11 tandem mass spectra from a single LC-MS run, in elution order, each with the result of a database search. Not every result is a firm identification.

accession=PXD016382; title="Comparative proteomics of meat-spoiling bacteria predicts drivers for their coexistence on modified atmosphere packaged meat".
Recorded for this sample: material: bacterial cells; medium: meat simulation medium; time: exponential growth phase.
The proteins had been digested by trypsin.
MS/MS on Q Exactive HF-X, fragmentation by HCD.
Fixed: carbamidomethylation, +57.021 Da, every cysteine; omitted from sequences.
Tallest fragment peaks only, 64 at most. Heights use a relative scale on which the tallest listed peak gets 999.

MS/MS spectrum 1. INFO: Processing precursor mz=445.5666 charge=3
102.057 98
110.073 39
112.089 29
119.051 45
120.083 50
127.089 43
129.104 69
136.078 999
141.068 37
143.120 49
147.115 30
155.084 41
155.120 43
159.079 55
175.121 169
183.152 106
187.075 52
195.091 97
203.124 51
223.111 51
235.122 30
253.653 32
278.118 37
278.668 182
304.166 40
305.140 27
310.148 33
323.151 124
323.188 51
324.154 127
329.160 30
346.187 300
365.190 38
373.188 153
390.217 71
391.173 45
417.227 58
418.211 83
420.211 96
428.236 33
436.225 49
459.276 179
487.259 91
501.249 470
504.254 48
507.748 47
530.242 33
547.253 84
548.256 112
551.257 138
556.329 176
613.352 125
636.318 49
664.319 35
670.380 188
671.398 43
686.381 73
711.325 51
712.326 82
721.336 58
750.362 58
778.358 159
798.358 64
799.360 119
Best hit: RTDQYGGPIGNR via the M+1 peak
Confidence: 99%
Labelled peaks:
- 175.121: y1
- 346.187: y3
- 459.276: y4
- 556.329: y5
- 278.668: y5^2
- 613.352: y6
- 417.227: y8^2
- 373.188: b3
- 501.249: b4
- 664.319: b5
- 721.336: b6
- 778.358: b7
- 329.160: y3-17
- 636.318: a5
- 750.362: a7
- 127.089: GP-28 internal
- 155.084: GP internal
- 278.118: YGG internal
- 112.089: imm(R-17)
- 136.078: imm(Y)

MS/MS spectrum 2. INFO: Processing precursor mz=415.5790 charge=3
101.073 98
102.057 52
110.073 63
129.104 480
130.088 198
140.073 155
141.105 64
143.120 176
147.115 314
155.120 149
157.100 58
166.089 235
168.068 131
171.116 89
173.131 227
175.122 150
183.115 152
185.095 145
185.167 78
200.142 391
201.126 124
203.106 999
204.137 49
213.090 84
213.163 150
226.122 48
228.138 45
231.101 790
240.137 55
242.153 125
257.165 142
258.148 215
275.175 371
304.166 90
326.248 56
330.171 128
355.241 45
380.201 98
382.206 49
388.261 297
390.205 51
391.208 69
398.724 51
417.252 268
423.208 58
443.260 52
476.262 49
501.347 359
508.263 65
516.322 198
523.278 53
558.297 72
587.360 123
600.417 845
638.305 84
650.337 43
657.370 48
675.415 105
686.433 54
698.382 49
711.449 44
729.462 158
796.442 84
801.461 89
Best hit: VTNKDVAVLER via the M+1 peak
Confidence: 99%
Labelled peaks:
- 175.122: y1
- 304.166: y2
- 417.252: y3
- 516.322: y4
- 587.360: y5
- 686.433: y6
- 801.461: y7
- 201.126: b2
- 558.297: b5
- 657.370: b6
- 183.115: b2-18
- 173.131: a2
- 102.057: imm(E)

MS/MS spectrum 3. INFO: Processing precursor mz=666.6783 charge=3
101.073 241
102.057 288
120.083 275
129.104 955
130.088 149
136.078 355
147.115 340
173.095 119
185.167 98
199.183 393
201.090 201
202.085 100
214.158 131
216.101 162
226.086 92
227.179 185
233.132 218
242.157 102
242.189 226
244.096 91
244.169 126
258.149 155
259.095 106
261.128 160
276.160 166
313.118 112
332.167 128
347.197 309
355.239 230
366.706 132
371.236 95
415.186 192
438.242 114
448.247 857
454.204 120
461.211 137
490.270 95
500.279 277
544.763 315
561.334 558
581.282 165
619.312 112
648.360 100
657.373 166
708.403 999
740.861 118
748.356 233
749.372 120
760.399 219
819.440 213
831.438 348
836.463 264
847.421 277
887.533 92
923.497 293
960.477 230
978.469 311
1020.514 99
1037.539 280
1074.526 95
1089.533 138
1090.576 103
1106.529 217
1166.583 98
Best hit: IKEEPYAENSQFITAEK via the M+1 peak
Confidence: 99%
Labelled peaks:
- 147.115: y1
- 276.160: y2
- 347.197: y3
- 448.247: y4
- 561.334: y5
- 708.403: y6
- 836.463: y7
- 923.497: y8
- 1037.539: y9
- 1166.583: y10
- 619.312: y11^2
- 749.372: y13^2
- 242.189: b2
- 371.236: b3
- 500.279: b4
- 760.399: b6
- 831.438: b7
- 960.477: b8
- 1074.526: b9
- 581.282: b10^2
- 129.104: y1-18
- 130.088: y1-17
- 258.149: y2-18
- 819.440: y7-17
- 1020.514: y9-17
- 740.861: y13-17^2
- 173.095: TA internal
- 201.090: AE internal
- 202.085: NS internal
- 216.101: SQ internal
- 226.086: EN-18 internal
- 233.132: PY-28 internal
- 244.096: EN internal
- 259.095: EE internal
- 261.128: PY internal
- 332.167: PYA internal
- 461.211: EPYA internal
- 490.270: QFIT internal
- 101.073: imm(Q)
- 102.057: imm(E)
- 120.083: imm(F)
- 136.078: imm(Y)

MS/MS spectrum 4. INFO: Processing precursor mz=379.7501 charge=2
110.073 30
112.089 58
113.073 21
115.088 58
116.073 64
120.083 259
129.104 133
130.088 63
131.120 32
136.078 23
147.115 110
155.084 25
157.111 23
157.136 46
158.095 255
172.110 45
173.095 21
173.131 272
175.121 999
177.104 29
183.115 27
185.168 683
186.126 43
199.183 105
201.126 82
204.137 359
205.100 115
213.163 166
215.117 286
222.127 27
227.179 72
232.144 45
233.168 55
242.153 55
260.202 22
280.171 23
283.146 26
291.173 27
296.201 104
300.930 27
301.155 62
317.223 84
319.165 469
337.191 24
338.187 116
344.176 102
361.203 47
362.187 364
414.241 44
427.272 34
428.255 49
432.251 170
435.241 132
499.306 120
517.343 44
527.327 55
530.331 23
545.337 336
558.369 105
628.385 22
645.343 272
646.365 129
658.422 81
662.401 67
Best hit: IVIIDGK via the M+1 peak
Confidence: 98%
Labelled peaks:
- 147.115: y1
- 204.137: y2
- 319.165: y3
- 432.251: y4
- 545.337: y5
- 213.163: b2
- 129.104: y1-18
- 130.088: y1-17
- 186.126: y2-18
- 301.155: y3-18
- 414.241: y4-18
- 527.327: y5-18
- 185.168: a2

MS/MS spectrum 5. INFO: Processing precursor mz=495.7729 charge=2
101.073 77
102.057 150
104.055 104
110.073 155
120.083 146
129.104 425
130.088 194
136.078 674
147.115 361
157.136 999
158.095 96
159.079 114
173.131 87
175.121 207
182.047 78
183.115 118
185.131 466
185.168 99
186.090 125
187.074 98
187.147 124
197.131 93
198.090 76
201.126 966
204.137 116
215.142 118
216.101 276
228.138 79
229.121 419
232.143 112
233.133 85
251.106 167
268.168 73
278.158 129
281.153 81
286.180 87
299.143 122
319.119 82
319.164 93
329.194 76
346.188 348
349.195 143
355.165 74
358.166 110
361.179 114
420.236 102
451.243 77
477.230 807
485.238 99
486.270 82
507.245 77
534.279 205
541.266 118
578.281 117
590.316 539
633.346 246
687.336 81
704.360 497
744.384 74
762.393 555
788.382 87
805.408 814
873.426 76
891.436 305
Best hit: ALTNLMNGR via the M+1 peak
Confidence: 99%
Labelled peaks:
- 175.121: y1
- 232.143: y2
- 346.188: y3
- 477.230: y4
- 590.316: y5
- 704.360: y6
- 805.408: y7
- 185.131: b2
- 286.180: b3
- 158.095: y1-17
- 687.336: y6-17
- 788.382: y7-17
- 268.168: b3-18
- 157.136: a2
- 486.270: parent-18^2
- 104.055: imm(M)

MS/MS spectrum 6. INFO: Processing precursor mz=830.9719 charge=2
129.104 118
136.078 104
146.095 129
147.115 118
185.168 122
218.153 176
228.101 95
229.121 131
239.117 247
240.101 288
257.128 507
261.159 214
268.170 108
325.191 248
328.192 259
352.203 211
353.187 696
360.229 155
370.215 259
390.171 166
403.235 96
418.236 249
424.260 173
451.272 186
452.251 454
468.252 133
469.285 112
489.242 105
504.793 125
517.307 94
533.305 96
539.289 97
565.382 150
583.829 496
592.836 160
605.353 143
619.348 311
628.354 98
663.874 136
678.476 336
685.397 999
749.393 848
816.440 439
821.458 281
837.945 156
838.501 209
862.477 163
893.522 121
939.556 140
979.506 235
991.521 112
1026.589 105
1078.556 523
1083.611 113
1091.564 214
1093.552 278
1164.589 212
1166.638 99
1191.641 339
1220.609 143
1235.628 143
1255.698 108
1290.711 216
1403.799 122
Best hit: QQIVISEIPYEVNK via the M+1 peak
Confidence: 90%
Labelled peaks:
- 147.115: y1
- 261.159: y2
- 360.229: y3
- 749.393: y6
- 862.477: y7
- 991.521: y8
- 1078.556: y9
- 1191.641: y10
- 1290.711: y11
- 1403.799: y12
- 257.128: b2
- 370.215: b3
- 469.285: b4
- 129.104: y1-18
- 239.117: b2-18
- 240.101: b2-17
- 352.203: b3-18
- 353.187: b3-17
- 451.272: b4-18
- 452.251: b4-17
- 893.522: b8-18
- 821.458: parent-18^2
- 229.121: EV internal
- 390.171: PYE internal
- 489.242: PYEV internal
- 136.078: imm(Y)

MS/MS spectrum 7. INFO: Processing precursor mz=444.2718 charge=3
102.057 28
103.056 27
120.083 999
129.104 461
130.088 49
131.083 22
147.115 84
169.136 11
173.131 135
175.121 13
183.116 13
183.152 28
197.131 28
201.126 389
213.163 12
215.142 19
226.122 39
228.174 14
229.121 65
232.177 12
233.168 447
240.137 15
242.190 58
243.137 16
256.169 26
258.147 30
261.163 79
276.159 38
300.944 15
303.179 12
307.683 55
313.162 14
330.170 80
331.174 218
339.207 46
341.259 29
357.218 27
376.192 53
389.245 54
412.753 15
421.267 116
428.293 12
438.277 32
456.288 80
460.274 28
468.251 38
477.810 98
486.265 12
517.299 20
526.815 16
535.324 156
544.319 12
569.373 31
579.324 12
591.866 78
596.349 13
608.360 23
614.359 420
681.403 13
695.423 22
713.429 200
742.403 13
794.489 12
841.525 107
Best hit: FLDIKVPQLEK via the M+1 peak
Confidence: 99%
Labelled peaks:
- 147.115: y1
- 276.159: y2
- 389.245: y3
- 614.359: y5
- 307.683: y5^2
- 713.429: y6
- 357.218: y6^2
- 841.525: y7
- 421.267: y7^2
- 477.810: y8^2
- 535.324: y9^2
- 591.866: y10^2
- 261.163: b2
- 376.192: b3
- 129.104: y1-18
- 130.088: y1-17
- 258.147: y2-18
- 596.349: y5-18
- 695.423: y6-18
- 412.753: y7-17^2
- 526.815: y9-17^2
- 233.168: a2
- 169.136: VP-28 internal
- 197.131: VP internal
- 201.126: LD-28 internal
- 215.142: LE-28 internal
- 226.122: PQ internal
- 228.174: KV internal
- 229.121: LD internal
- 242.190: IK internal
- 243.137: LE internal
- 339.207: PQL internal
- 341.259: IKV internal
- 438.277: VPQL internal
- 456.288: DIKV internal
- 468.251: PQLE internal
- 102.057: imm(E)
- 120.083: imm(F)

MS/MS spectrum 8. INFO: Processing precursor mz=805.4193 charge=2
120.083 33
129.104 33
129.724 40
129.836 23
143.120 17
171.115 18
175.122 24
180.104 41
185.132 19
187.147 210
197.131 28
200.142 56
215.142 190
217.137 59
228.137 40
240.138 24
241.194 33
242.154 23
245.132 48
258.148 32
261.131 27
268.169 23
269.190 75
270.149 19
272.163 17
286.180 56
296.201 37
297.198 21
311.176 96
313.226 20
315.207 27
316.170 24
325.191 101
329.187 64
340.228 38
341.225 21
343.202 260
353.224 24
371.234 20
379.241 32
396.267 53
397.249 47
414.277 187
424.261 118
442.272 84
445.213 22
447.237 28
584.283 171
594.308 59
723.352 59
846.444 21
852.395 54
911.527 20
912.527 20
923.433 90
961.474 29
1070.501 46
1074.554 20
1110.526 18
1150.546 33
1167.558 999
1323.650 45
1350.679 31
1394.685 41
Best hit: TLAGVPFAEEFGNTR via the M+1 peak
Confidence: 99%
Labelled peaks:
- 175.122: y1
- 447.237: y4
- 594.308: y5
- 723.352: y6
- 852.395: y7
- 923.433: y8
- 1070.501: y9
- 1167.558: y10
- 584.283: y10^2
- 1323.650: y12
- 1394.685: y13
- 215.142: b2
- 286.180: b3
- 343.202: b4
- 442.272: b5
- 197.131: b2-18
- 268.169: b3-18
- 325.191: b4-18
- 424.261: b5-18
- 187.147: a2
- 315.207: a4
- 414.277: a5
- 185.132: LA internal
- 217.137: PF-28 internal
- 228.137: AGV internal
- 242.154: LAG internal
- 245.132: PF internal
- 316.170: PFA internal
- 341.225: LAGV internal
- 445.213: PFAE internal
- 120.083: imm(F)

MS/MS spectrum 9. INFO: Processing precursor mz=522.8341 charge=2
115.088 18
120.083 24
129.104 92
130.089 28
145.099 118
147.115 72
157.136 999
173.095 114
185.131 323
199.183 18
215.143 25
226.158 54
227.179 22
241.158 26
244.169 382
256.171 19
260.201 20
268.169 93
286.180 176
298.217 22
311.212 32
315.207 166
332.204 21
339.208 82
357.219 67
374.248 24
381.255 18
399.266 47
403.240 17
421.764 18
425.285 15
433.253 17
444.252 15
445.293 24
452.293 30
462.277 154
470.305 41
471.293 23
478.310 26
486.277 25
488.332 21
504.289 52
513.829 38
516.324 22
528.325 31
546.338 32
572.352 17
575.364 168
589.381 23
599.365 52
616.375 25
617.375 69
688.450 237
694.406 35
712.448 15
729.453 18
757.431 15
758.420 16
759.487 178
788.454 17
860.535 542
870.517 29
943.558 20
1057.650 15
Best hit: AITALLFAPK
Confidence: 99%
Labelled peaks:
- 147.115: y1
- 244.169: y2
- 315.207: y3
- 462.277: y4
- 575.364: y5
- 688.450: y6
- 759.487: y7
- 860.535: y8
- 185.131: b2
- 286.180: b3
- 357.219: b4
- 470.305: b5
- 129.104: y1-18
- 130.089: y1-17
- 226.158: y2-18
- 421.764: y8-18^2
- 478.310: y9-18^2
- 268.169: b3-18
- 339.208: b4-18
- 452.293: b5-18
- 712.448: b7-18
- 157.136: a2
- 513.829: parent-18^2
- 145.099: TA-28 internal
- 173.095: TA internal
- 199.183: LL-28 internal
- 215.143: IT internal
- 227.179: LL internal
- 298.217: ALL internal
- 332.204: LFA internal
- 374.248: LLF internal
- 399.266: ITAL internal
- 120.083: imm(F)

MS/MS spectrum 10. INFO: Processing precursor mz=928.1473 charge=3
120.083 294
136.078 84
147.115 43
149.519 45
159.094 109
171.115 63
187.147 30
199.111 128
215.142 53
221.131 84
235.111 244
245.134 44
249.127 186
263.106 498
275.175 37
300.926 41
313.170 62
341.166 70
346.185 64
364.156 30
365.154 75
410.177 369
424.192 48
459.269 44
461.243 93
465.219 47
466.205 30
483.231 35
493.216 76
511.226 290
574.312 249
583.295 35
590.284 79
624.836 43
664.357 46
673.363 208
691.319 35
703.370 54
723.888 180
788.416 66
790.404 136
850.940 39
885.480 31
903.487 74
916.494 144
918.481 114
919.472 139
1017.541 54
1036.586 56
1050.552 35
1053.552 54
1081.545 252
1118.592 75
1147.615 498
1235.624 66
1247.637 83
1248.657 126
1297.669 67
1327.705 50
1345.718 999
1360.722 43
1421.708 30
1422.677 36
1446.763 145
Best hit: RTVETSPFYPGWLETTPLDLAEMK via the M+1 peak
Confidence: 90%
Labelled peaks:
- 147.115: y1
- 916.494: y8
- 1017.541: y9
- 1118.592: y10
- 1247.637: y11
- 1360.722: y12
- 850.940: y15^2
- 918.481: b8
- 1081.545: b9
- 1235.624: b11
- 1421.708: b12
- 1053.552: a9
- 120.083: imm(F)
- 136.078: imm(Y)
- 159.094: imm(W)

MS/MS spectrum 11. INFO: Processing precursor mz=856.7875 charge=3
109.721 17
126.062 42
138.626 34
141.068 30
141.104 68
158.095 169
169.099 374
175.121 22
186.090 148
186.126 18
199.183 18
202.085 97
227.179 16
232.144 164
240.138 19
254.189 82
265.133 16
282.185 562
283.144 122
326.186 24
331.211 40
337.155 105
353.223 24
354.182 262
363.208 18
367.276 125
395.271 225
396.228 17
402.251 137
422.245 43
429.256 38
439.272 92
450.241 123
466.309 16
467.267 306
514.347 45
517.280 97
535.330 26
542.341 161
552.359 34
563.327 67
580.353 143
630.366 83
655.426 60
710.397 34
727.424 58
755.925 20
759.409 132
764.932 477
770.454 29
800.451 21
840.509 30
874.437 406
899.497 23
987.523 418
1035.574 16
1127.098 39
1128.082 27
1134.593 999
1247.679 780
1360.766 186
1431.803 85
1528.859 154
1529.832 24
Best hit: SNLPSYQEEGKLWGLLYEELAK via the M+1 peak
Confidence: 30%
Lower-ranked matches: something else (70%)
Labelled peaks:
- 1035.574: y9
- 202.085: b2